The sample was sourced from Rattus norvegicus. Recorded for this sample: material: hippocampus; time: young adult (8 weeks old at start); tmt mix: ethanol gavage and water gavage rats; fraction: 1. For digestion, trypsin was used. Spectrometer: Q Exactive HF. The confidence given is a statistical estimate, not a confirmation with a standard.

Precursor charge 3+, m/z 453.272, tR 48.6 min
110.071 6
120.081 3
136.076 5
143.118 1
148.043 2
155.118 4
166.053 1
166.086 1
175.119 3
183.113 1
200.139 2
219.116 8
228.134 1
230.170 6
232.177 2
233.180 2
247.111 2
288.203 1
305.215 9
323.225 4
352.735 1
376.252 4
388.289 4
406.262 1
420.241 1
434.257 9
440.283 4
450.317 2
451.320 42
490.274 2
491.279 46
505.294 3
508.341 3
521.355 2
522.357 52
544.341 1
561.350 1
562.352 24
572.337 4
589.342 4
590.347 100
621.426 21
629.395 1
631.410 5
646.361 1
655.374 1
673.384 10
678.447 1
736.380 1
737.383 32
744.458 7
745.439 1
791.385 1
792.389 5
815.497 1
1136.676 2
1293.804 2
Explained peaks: 451.320 is y1 +K(+304.21) | 522.357 is y2 +A | 621.426 is y3 +V | 434.257 is b1 +(+304.21)-E | 491.279 is b2 +G | 590.347 is b3 +V | 737.383 is b4 +M(+15.99) | 572.337 is b3-H2O | 673.384 is b4-CH4SO | 406.262 is a1 | 562.352 is a3 | 219.116 is VM(+15.99)-CO internal | 247.111 is VM(+15.99) internal | 305.215 is cleaved tag
Peptide matches:
* (+304.21)-EGVM(+15.99)VAK(+304.21) (confidence 99%)
Modifications: a TMTpro tag on the N-terminus, oxidation on M4 and a TMTpro tag on K7; Monoisotopic mass: 1356.7932 Da; Share of listed intensity explained: 77%; Backbone bonds with an ion: 6 of 6; Observed mass: 1356.794 Da